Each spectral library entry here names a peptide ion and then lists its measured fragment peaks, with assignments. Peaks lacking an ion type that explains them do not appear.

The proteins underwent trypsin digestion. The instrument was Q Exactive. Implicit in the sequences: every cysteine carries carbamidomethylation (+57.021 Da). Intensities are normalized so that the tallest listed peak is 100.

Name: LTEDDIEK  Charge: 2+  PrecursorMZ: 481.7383
mz 129.102, rel_int 46, label y1-H2O
mz 130.086, rel_int 33, label y1-NH3
mz 147.113, rel_int 41, label y1
mz 187.144, rel_int 70, label a2
mz 197.128, rel_int 13, label b2-H2O
mz 215.139, rel_int 23, label b2
mz 276.155, rel_int 67, label y2
mz 389.238, rel_int 15, label y3
mz 504.267, rel_int 29, label y4
mz 556.229, rel_int 11, label b5-H2O
mz 730.323, rel_int 14, label y6-H2O
mz 748.341, rel_int 74, label y6
mz 849.381, rel_int 100, label y7
Estimated confidence: 99%

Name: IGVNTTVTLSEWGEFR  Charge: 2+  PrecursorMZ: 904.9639
mz 120.081, rel_int 9, label Imm-F
mz 129.102, rel_int 15, label int. GV-CO
mz 157.097, rel_int 12, label int. GV
mz 171.113, rel_int 13, label b2
mz 201.124, rel_int 8, label int. TV
mz 322.186, rel_int 11, label y2
mz 508.253, rel_int 12, label y4
mz 694.327, rel_int 31, label y5
mz 910.398, rel_int 27, label y7
mz 1023.483, rel_int 23, label y8
mz 1124.541, rel_int 100, label y9
mz 1223.592, rel_int 55, label y10
mz 1324.640, rel_int 37, label y11
Estimated confidence: 99%